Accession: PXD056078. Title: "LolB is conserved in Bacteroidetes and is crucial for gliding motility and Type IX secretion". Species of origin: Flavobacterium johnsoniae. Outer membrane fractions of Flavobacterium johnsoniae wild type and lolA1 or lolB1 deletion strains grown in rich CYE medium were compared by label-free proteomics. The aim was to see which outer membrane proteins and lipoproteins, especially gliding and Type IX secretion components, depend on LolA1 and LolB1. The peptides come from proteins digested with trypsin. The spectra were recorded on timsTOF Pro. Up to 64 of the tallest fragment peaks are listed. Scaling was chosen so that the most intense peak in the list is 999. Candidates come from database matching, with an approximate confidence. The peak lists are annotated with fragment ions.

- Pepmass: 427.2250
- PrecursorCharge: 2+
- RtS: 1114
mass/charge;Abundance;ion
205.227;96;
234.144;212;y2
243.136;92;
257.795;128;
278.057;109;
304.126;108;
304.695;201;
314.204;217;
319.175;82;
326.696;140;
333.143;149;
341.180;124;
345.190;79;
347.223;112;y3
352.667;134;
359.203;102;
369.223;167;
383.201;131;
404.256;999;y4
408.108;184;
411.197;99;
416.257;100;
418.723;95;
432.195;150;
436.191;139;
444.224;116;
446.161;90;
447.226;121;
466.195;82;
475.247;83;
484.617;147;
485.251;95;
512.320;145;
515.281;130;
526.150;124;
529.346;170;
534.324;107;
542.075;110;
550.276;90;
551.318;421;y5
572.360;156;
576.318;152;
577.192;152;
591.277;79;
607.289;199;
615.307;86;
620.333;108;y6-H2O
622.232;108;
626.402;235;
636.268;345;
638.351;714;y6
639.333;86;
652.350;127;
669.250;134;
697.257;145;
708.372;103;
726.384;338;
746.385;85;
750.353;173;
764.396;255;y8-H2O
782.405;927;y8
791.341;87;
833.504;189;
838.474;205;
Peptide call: AGSSFGISK [very strong, 99%]
PTMs: none
Formula: C37H60N10O13
Calculated mass: 852.4341 Da
Error: +1.5 ppm
Backbone bonds with an ion: 6 of 8
Neutral mass: 852.435 Da
Stretches of unproven order: G2-S3, S8-K9